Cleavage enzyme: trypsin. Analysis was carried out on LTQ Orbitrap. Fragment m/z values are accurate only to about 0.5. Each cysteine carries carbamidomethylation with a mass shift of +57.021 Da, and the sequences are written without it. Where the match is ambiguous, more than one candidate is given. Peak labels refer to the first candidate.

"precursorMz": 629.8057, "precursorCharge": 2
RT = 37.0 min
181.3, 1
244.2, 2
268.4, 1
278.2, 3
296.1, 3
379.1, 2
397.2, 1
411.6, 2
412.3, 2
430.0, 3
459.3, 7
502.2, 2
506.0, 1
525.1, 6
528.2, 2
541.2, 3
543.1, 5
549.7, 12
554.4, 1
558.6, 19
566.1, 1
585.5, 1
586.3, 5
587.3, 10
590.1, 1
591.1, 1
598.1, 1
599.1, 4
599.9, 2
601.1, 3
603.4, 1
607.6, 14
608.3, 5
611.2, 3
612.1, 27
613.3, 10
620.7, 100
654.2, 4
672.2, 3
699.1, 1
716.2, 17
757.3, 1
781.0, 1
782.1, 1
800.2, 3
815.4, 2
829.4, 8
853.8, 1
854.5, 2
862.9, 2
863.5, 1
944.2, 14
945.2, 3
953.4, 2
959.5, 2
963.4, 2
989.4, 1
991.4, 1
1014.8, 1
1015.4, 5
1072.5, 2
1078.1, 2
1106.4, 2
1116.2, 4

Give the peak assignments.
- 296.1: y2
- 430.0: b5
- 459.3: y3
- 525.1: b6-H2O
- 543.1: b6
- 549.7: y9-H2O^2
- 558.6: y9^2
- 587.3: y4
- 620.7: prec-H2O^2
- 654.2: b7-H2O
- 672.2: b7
- 716.2: y5
- 800.2: b8
- 829.4: y6
- 944.2: y7
- 945.2: y7 iso1
- 1015.4: y8

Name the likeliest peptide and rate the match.
AATADLEQYDR[Label:13C(6)]
Probability correct: 0.99

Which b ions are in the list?
b5, b6, b7 and b8.

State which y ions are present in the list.
y2, y3, y4, y5, y6, y7, y8 and y9.